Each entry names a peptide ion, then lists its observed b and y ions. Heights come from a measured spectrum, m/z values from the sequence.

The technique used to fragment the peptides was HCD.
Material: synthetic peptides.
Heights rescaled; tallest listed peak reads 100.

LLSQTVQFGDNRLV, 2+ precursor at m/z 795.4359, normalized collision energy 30
227.175:45 <b2>
231.170:2 <y2>
314.207:13 <b3>
387.271:5 <y3>
442.266:8 <b4>
474.749:2 <y8^2>
501.314:47 <y4>
543.314:11 <b5>
616.341:9 <y5>
638.836:2 <y11^2>
642.382:6 <b6>
673.363:73 <y6>
680.354:3 <b12^2>
682.352:2 <y12^2>
770.441:3 <b7>
820.431:75 <y7>
917.509:2 <b8>
948.490:100 <y8>
1047.558:53 <y9>
1148.606:51 <y10>
1276.664:11 <y11>
1359.702:1 <b12>
1363.696:39 <y12>
1476.781:2 <y13>

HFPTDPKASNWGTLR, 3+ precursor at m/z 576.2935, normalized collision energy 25
285.135:30 <b2>
446.272:2 <y4>
516.783:2 <y9^2>
565.309:100 <y10^2>
598.262:40 <b5>
632.352:1 <y5>
721.873:43 <y13^2>
746.394:1 <y6>
795.407:7 <y14^2>
833.426:3 <y7>
904.464:8 <y8>

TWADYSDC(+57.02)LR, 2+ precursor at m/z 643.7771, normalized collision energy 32
175.119:11 <y1>
288.134:53 <b2>
288.203:4 <y2>
359.171:6 <b3>
593.253:1 <y9^2>
928.383:34 <y7>
999.420:100 <y8>
1185.499:1 <y9>

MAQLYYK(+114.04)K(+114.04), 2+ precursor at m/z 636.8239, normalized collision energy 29
203.085:31 <b2>
261.156:71 <y1>
331.143:95 <b3>
444.228:20 <b4>
503.294:100 <y2>
607.291:10 <b5>
666.357:100 <y3>
829.420:88 <y4>
942.504:66 <y5>
1070.563:11 <y6>

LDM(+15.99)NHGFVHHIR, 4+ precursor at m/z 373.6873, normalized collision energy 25
175.119:5 <y1>
213.135:17 <y3^2>
229.118:2 <b2>
281.664:11 <y4^2>
288.203:8 <y2>
331.198:2 <y5^2>
334.851:3 <y8^3>
372.865:5 <y9^3>
404.732:2 <y6^2>
421.877:19 <y10^3>
425.262:24 <y3>
433.243:15 <y7^2>
460.219:100 <y11^3>
501.773:11 <y8^2>
558.794:11 <y9^2>
562.321:8 <y4>
632.312:1 <y10^2>
661.389:2 <y5>
865.479:2 <y7>

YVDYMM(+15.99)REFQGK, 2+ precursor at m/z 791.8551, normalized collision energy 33
147.113:35 <y1>
204.134:97 <y2>
263.139:77 <b2>
332.193:18 <y3>
378.166:100 <b3>
479.261:26 <y4>
521.744:8 <y8^2>
541.229:13 <b4>
603.276:56 <y9^2>
608.304:11 <y5>
660.789:40 <y10^2>
710.323:19 <y11^2>
764.405:21 <y6>
911.440:26 <y7>
975.406:6 <b7>
1042.481:34 <y8>
1104.449:16 <b8>
1205.544:26 <y9>
1251.517:26 <b9>
1320.571:66 <y10>
1379.576:29 <b10>
1419.640:6 <y11>
1436.597:10 <b11>

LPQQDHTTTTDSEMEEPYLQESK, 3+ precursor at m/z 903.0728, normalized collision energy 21
491.246:12 <y4>
619.786:12 <b11^2>
727.823:50 <b13^2>
793.344:25 <b14^2>
857.865:38 <b15^2>
864.446:100 <y7>
922.386:75 <b16^2>
993.489:38 <y8>
1122.531:38 <y9>
1123.538:25 <b10>
1238.565:12 <b11>
1253.572:25 <y10>

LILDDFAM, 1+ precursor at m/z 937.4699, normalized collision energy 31
150.058:4 <y1>
221.095:10 <y2>
227.175:100 <b2>
340.259:10 <b3>
368.164:5 <y3>
455.286:13 <b4>
570.313:16 <b5>
717.382:5 <b6>
788.419:2 <b7>

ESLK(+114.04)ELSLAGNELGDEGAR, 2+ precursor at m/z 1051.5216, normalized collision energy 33
175.119:9 <y1>
217.082:4 <b2>
246.156:2 <y2>
303.178:17 <y3>
330.166:2 <b3>
432.220:44 <y4>
547.247:5 <y5>
572.304:13 <b4>
604.269:23 <y6>
701.346:8 <b5>
717.353:21 <y7>
778.402:1 <b14^2>
814.430:6 <b6>
846.395:11 <y8>
886.942:3 <y16^2>
901.463:3 <b7>
960.438:13 <y9>
1014.547:3 <b8>
1017.460:83 <y10>
1085.584:2 <b9>
1088.497:100 <y11>
1201.581:49 <y12>
1288.613:96 <y13>
1401.697:56 <y14>
1530.740:47 <y15>
1772.877:2 <y16>

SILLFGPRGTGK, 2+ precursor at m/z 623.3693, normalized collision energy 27
147.113:4 <y1>
201.123:62 <b2>
204.134:5 <y2>
305.182:1 <y3>
314.207:100 <b3>
362.203:2 <y4>
410.227:11 <y8^2>
427.292:25 <b4>
466.769:28 <y9^2>
518.305:2 <y5>
523.311:89 <y10^2>
574.360:4 <b5>
579.853:4 <y11^2>
615.357:22 <y6>
631.381:1 <b6>
672.379:75 <y7>
819.447:90 <y8>
884.535:1 <b8>
932.531:41 <y9>
1042.604:3 <b10>
1045.615:24 <y10>
1099.626:3 <b11>

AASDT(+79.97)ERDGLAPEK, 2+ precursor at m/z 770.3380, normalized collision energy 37
143.081:11 <b2>
147.113:32 <y1>
230.114:3 <b3>
276.155:19 <y2>
345.140:2 <b4>
373.208:100 <y3>
443.243:2 <y8^2>
444.245:19 <y4>
492.177:2 <b9^2>
507.764:5 <y9^2>
614.351:7 <y6>
729.378:3 <y7>
811.298:2 <b7>
885.479:3 <y8>
926.325:2 <b8>
983.347:4 <b9>
1014.521:8 <y9>
1096.431:8 <b10>
1167.468:14 <b11>
1195.535:1 <y10>